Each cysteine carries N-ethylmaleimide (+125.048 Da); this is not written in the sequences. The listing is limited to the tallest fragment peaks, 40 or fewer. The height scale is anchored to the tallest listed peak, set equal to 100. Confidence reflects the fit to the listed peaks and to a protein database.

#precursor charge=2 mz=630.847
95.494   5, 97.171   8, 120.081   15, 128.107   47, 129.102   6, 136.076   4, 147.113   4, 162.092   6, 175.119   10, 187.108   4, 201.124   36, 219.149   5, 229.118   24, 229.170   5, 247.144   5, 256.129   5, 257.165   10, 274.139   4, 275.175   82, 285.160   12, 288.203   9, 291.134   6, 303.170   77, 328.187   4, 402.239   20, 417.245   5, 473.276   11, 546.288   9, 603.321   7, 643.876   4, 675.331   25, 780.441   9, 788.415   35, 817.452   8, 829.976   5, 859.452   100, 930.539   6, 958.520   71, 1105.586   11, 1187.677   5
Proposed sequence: [Acetyl]-LFVALEEELR
How sure: more likely than not
Also possible: nothing close
Peak assignments: 859.452 -> y7; 275.175 -> a2; 303.170 -> b2; 958.520 -> y8; 128.107 -> a1; 788.415 -> y6; 675.331 -> y5; 402.239 -> b3; 120.081 -> immonium F; 285.160 -> b2-H2O; 473.276 -> b4; 1105.586 -> y9; 175.119 -> y1; 546.288 -> y4; 288.203 -> y2; 219.149 -> FV-CO internal; 417.245 -> y3; 247.144 -> FV internal

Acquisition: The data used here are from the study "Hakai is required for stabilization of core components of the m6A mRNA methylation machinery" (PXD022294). The sample is from Drosophila melanogaster. Sample conditions: strain: S2R+; material: cells; genotype: control knockdown (lacZ dsRNA). Digestion of the proteins employed trypsin. Run on Q Exactive Plus, fragmented with HCD.